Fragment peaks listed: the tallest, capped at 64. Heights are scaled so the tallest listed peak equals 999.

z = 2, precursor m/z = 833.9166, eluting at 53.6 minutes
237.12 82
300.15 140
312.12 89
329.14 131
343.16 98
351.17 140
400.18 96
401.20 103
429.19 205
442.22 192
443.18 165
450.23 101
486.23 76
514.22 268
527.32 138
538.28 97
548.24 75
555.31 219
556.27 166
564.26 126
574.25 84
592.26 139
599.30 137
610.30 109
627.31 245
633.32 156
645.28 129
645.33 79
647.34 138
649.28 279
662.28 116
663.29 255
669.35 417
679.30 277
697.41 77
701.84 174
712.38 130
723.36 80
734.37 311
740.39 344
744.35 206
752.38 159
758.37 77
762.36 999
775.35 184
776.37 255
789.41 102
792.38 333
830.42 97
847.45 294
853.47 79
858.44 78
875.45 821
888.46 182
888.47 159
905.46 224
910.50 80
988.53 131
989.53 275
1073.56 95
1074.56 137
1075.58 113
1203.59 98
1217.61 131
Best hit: VEAEYGLLINDVNAF
Chance of being right: 0.99
Modified residues: none; Theoretical neutral mass: 1665.8250 Da; Mass error: -3.8 ppm; Intensity explained: 50%; Bond coverage: 10 of 14; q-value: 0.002; Protein: Major capsid protein (14, Q9B0A7); Residues: 284-298; Taxon: Mycobacterium phage; Neutral mass: 1665.819 Da; Cleavage: one end was not made by the enzyme
Peak labels: y2 at 237.12 | b3 at 300.15 | NDV internal at 329.14 | IND internal at 343.16 | y3 at 351.17 | DVNA internal at 400.18 | b4 at 429.19 | y4 at 450.23 | y5-NH3 at 548.24 | a5 at 564.26 | b5-H2O at 574.25 | b5 at 592.26 | b6 at 649.28 | y6-NH3 at 662.28 | y6 at 679.30 | a7 at 734.37 | b7-H2O at 744.35 | b7 at 762.36 | y7-NH3 at 775.35 | y7 at 792.38 | a8 at 847.45 | b8 at 875.45 | y8 at 905.46 | b9 at 988.53 | y10 at 1075.58 | b11 at 1217.61

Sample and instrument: The sample under study is from Mycobacterium phage Bxb1. Highly purified mycobacteriophage Bxb1 particles were digested to identify the proteins associated with the phage particle. A single run of purified phage particles was analysed. Experimental condition: material: purified phage particles; extract: SDS lysate, S-trap tryptic digest. The peptides come from proteins digested with trypsin. The mass spectrometer used for acquisition was timsTOF Pro 2.